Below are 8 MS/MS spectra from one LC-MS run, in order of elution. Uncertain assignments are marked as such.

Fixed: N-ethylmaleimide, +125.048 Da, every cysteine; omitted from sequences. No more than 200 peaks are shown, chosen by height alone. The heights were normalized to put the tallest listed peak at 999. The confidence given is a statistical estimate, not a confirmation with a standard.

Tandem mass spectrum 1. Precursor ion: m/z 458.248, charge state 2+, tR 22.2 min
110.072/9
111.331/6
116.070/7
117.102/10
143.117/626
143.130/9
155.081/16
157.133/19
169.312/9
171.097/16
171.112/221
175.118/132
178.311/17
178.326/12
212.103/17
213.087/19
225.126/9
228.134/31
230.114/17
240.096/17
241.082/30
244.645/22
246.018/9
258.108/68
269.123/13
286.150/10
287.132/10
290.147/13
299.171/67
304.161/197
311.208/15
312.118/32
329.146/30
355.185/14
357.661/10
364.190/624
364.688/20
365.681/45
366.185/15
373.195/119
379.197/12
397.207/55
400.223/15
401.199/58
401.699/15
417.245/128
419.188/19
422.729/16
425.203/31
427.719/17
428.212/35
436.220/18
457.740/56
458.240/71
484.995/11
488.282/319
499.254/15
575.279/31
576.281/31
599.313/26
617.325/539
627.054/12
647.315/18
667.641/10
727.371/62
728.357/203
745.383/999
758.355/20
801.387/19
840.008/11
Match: AVQEAIER - 98%
Cleavages seen: 7 of 7
Assigned peaks:
175.118 → y1
304.161 → y2
417.245 → y3
488.282 → y4
244.645 → y4++
617.325 → y5
745.383 → y6
373.195 → y6++
422.729 → y7++
171.112 → b2
299.171 → b3
428.212 → b4
499.254 → b5
286.150 → y2-H2O
287.132 → y2-NH3
599.313 → y5-H2O
727.371 → y6-H2O
728.357 → y6-NH3
364.190 → y6-H2O++
143.117 → a2
228.134 → internal-VQ
230.114 → internal-QE-CO
240.096 → internal-QE-H2O
258.108 → internal-QE
329.146 → internal-QEA
364.688 → y6-H2O++ M+1

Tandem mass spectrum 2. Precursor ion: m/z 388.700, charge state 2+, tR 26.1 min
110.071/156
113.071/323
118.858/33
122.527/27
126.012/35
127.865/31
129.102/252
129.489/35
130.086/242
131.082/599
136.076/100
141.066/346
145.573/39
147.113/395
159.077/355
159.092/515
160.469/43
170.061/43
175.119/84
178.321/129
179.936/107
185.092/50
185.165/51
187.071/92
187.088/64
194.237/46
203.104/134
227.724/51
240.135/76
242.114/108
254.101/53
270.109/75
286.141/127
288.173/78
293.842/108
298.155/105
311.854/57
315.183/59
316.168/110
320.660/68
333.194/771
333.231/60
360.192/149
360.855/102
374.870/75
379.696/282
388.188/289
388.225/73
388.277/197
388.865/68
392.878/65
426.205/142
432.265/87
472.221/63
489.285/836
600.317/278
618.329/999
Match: GTEGVWK - 95%
Cleavages seen: 6 of 6
Assigned peaks:
147.113 → y1
333.194 → y2
432.265 → y3
489.285 → y4
618.329 → y5
360.192 → y6++
159.077 → b2
129.102 → y1-H2O
130.086 → y1-NH3
315.183 → y2-H2O
316.168 → y2-NH3
600.317 → y5-H2O
141.066 → b2-H2O
270.109 → b3-H2O
426.205 → b5-H2O
131.082 → a2
379.696 → precursor-H2O++
187.071 → internal-EG
286.141 → internal-EGV
472.221 → internal-EGVW
159.092 → W immonium

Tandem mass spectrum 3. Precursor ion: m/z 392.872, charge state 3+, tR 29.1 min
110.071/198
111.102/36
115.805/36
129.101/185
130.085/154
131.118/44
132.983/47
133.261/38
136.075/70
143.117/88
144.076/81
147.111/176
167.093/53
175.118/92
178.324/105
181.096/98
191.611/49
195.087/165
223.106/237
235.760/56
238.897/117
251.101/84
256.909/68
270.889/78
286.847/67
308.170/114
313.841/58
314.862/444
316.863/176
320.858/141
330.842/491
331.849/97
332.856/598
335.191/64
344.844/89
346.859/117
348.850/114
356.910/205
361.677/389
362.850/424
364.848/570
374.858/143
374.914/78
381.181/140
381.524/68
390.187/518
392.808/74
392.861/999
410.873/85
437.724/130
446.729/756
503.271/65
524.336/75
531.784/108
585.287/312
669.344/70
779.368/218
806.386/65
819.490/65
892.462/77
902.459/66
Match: NGLLGHSYSTK - 99%
Cleavages seen: 8 of 10
Assigned peaks:
147.111 → y1
335.191 → y3
585.287 → y5
361.677 → y6++
779.368 → y7
390.187 → y7++
446.729 → y8++
503.271 → y9++
531.784 → y10++
129.101 → y1-H2O
130.085 → y1-NH3
381.181 → y7-H2O++
437.724 → y8-H2O++
144.076 → a2
308.170 → internal-LGH
110.071 → H immonium
136.075 → Y immonium

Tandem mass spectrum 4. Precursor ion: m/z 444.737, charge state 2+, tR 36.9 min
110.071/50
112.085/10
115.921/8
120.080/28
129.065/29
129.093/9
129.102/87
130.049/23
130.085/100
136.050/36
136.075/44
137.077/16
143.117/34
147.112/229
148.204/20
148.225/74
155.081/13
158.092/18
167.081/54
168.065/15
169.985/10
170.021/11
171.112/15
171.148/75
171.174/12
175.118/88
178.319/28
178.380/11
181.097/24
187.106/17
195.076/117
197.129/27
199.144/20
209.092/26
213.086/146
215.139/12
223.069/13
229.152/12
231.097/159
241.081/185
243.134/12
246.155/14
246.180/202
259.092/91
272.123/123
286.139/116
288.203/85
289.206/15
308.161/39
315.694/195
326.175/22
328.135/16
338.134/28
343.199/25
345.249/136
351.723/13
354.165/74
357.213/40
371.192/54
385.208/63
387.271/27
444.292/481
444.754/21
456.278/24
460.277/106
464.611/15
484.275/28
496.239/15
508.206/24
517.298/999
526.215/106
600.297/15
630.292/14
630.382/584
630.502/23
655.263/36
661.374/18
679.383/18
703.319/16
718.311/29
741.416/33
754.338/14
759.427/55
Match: EELGDVVK - 99%
Cleavages seen: 7 of 7
Assigned peaks:
147.112 → y1
246.180 → y2
345.249 → y3
460.277 → y4
517.298 → y5
630.382 → y6
315.694 → y6++
759.427 → y7
259.092 → b2
129.102 → y1-H2O
130.085 → y1-NH3
229.152 → y2-NH3
741.416 → y7-H2O
241.081 → b2-H2O
354.165 → b3-H2O
526.215 → b5-H2O
231.097 → a2
143.117 → internal-LG-CO
171.112 → internal-LG
171.148 → internal-VV-CO
199.144 → internal-VV
215.139 → internal-EL-CO
243.134 → internal-EL
272.123 → internal-GDV
286.139 → internal-LGD
371.192 → internal-GDVV
385.208 → internal-LGDV

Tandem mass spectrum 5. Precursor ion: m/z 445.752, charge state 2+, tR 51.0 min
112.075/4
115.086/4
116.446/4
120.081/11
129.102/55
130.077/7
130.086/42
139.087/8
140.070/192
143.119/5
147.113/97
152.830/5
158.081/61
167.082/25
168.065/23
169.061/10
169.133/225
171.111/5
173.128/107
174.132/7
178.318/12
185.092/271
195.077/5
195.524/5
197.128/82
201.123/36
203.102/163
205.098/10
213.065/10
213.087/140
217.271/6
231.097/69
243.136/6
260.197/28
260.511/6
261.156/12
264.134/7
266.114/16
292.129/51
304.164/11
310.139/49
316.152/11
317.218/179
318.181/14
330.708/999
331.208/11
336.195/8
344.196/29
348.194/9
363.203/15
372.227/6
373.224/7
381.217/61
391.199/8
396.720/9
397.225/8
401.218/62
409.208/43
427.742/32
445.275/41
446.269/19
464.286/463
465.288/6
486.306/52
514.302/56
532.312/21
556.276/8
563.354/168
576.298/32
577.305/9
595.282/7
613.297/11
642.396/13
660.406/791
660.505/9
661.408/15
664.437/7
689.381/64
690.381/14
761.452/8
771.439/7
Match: ETPVFGLK - 98%
Cleavages seen: 7 of 7
Assigned peaks:
147.113 → y1
260.197 → y2
317.218 → y3
464.286 → y4
563.354 → y5
660.406 → y6
330.708 → y6++
761.452 → y7
231.097 → b2
129.102 → y1-H2O
130.086 → y1-NH3
372.227 → y7-H2O++
213.087 → b2-H2O
310.139 → b3-H2O
409.208 → b4-H2O
556.276 → b5-H2O
613.297 → b6-H2O
203.102 → a2
143.119 → internal-GL-CO
169.133 → internal-PV-CO
171.111 → internal-GL
197.128 → internal-PV
205.098 → internal-FG
304.164 → internal-VFG
318.181 → internal-FGL
344.196 → internal-PVF
401.218 → internal-PVFG
514.302 → internal-PVFGL
120.081 → F immonium
331.208 → y6++ M+1
465.288 → y4 M+1
661.408 → y6 M+1

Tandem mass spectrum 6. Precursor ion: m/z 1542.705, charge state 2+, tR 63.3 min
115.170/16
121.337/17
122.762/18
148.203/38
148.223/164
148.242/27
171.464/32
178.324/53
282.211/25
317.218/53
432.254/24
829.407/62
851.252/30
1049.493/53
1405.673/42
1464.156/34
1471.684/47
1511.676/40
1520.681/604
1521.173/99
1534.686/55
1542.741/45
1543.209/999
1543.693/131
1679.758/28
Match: no confident match

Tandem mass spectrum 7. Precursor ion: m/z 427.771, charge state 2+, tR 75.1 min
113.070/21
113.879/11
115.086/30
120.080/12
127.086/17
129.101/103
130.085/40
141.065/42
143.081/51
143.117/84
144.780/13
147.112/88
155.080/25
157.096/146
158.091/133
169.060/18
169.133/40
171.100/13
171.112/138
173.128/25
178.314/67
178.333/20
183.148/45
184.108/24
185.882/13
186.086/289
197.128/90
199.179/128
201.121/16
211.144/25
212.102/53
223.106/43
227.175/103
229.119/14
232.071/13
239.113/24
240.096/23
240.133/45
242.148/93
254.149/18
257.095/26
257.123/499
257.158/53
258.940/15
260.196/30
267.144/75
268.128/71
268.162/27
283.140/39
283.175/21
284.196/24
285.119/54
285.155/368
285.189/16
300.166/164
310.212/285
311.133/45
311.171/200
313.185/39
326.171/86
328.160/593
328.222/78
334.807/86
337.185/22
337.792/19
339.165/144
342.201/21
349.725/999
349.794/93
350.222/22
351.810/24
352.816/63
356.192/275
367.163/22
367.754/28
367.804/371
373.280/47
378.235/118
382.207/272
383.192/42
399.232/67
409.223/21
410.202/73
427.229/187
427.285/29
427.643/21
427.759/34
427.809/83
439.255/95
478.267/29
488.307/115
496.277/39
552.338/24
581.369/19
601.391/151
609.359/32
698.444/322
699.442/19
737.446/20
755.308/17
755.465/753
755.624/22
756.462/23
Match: VGPLDLLK - 95%
Cleavages seen: 7 of 7
Assigned peaks:
147.112 → y1
260.196 → y2
373.280 → y3
488.307 → y4
601.391 → y5
698.444 → y6
349.725 → y6++
755.465 → y7
378.235 → y7++
157.096 → b2
254.149 → b3
130.085 → y1-NH3
737.446 → y7-H2O
129.101 → a2
326.171 → internal-PLD
342.201 → internal-LDL
383.192 → internal-GPLD
439.255 → internal-PLDL
552.338 → internal-PLDLL
699.442 → y6 M+1
756.462 → y7 M+1

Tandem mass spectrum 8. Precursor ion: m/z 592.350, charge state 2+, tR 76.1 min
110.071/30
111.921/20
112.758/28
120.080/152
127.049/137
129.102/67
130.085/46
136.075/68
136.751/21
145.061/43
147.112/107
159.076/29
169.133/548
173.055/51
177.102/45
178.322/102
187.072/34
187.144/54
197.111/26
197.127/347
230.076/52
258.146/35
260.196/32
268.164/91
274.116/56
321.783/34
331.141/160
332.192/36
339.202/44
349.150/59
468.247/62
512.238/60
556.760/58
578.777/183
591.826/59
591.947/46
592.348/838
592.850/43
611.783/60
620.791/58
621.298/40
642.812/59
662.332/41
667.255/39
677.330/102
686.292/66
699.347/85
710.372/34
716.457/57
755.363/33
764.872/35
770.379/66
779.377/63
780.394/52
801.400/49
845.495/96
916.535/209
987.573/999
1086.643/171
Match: none found

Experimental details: Species listed for the study: Yarrowia lipolytica and Rhodotorula toruloides. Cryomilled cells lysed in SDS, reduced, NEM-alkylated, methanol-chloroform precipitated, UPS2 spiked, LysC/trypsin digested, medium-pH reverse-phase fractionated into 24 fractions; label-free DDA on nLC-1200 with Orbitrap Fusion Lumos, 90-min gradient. Sample details: strain: IFO0880; material: cells; method: label-free data-dependent acquisition, Orbitrap Fusion Lumos. Peptides were generated by digestion with trypsin. Fragmentation used: HCD.